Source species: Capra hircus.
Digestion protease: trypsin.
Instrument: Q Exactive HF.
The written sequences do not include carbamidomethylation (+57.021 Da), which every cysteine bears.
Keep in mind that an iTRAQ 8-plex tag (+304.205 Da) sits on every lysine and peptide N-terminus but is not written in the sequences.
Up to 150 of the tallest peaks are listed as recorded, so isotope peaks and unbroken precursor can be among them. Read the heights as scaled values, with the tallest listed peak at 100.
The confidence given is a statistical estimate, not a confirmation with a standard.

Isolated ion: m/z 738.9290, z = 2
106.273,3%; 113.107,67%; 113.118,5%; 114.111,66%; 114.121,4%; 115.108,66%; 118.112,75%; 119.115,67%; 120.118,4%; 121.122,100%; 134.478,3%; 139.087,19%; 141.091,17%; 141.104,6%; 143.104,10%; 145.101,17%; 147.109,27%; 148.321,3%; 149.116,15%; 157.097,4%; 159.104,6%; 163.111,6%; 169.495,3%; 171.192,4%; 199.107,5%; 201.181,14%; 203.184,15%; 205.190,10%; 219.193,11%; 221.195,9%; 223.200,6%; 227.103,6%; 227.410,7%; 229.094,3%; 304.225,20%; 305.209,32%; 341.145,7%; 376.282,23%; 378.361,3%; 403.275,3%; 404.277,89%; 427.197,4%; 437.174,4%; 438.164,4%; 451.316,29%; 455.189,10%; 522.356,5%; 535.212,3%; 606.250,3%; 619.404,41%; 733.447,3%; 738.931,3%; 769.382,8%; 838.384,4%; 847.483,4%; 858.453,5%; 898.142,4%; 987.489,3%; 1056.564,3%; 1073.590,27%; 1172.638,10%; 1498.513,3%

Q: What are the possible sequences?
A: VPENNPAK - confident

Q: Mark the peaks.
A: 113.107 is tag reporter | 113.118 is tag reporter | 114.111 is tag reporter | 114.121 is tag reporter | 115.108 is tag reporter | 118.112 is tag reporter | 119.115 is tag reporter | 120.118 is tag reporter | 121.122 is tag reporter | 305.209 is whole tag | 341.145 is internal PEN | 376.282 is a1 | 404.277 is b1 | 451.316 is y1 | 455.189 is internal PENN | 522.356 is y2 | 619.404 is y3 | 733.447 is y4 | 738.931 is precursor 2+ | 847.483 is y5 | 858.453 is b5 | 1056.564 is y7-NH3 | 1073.590 is y7